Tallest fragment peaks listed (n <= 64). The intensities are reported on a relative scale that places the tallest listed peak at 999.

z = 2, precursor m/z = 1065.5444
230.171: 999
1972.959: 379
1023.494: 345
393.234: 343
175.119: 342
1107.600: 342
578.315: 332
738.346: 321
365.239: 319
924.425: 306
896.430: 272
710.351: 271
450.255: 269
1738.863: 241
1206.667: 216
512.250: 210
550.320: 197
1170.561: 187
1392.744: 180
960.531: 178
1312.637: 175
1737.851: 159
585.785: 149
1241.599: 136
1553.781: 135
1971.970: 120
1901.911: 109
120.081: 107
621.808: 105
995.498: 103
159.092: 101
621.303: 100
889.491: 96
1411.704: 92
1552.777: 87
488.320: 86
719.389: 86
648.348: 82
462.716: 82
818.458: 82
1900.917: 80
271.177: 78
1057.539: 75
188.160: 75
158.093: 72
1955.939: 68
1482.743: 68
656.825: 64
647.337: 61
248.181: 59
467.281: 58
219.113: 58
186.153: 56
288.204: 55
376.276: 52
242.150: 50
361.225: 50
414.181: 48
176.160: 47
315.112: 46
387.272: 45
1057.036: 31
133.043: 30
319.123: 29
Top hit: [TMT6plex]-YGQC[Carbamidomethyl]WVFAAVAC[Carbamidomethyl]TVLR
Estimated probability: 0.99
Measured neutral mass: 2129.074 Da
Peak annotations:
230.171: 999 "cleaved tag"
1972.959: 379 "unknown"
1023.494: 345 "b6"
393.234: 343 "b1"
175.119: 342 "y1"
1107.600: 342 "y10"
578.315: 332 "b3"
738.346: 321 "b4"
365.239: 319 "a1"
924.425: 306 "b5"
896.430: 272 "a5"
710.351: 271 "a4"
450.255: 269 "b2"
1738.863: 241 "y15 isotope"
1206.667: 216 "y11"
512.250: 210 "unknown"
550.320: 197 "a3"
1170.561: 187 "b7"
1392.744: 180 "y12"
960.531: 178 "y9"
1312.637: 175 "b9"
1737.851: 159 "y15"
585.785: 149 "unknown"
1241.599: 136 "b8"
1553.781: 135 "y13 isotope"
1971.970: 120 "unknown"
1901.911: 109 "unknown"
120.081: 107 "imm. F"
621.808: 105 "unknown"
995.498: 103 "a6"
159.092: 101 "imm. W"
621.303: 100 "unknown"
889.491: 96 "y8"
1411.704: 92 "b10"
1552.777: 87 "y13"
488.320: 86 "y4"
719.389: 86 "y6"
648.348: 82 "y5"
462.716: 82 "unknown"
818.458: 82 "y7"
1900.917: 80 "unknown"
271.177: 78 "y2-NH3"
1057.539: 75 "p-NH3++ isotope"
188.160: 75 "unknown"
158.093: 72 "y1-NH3"
1955.939: 68 "unknown"
1482.743: 68 "b11"
656.825: 64 "unknown"
647.337: 61 "unknown"
248.181: 59 "unknown"
467.281: 58 "unknown"
219.113: 58 "int FA"
186.153: 56 "unknown"
288.204: 55 "y2"
376.276: 52 "unknown"
242.150: 50 "int AAV"
361.225: 50 "unknown"
414.181: 48 "unknown"
176.160: 47 "unknown"
315.112: 46 "unknown"
387.272: 45 "y3"
1057.036: 31 "p-NH3++"
133.043: 30 "imm. C(cam)"
319.123: 29 "unknown"

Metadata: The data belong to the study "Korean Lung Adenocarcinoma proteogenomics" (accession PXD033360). The sample material stems from Homo sapiens. Sample details: material: lung tissue; clinical group: never-smoker lung adenocarcinoma without EGFR or ALK alteration; extract: tryptic peptides, high-pH reversed-phase fraction, global proteome; fraction: 3. The proteins had been digested by trypsin. The peptide ions were fragmented by HCD; the mass spectrometer was Q Exactive.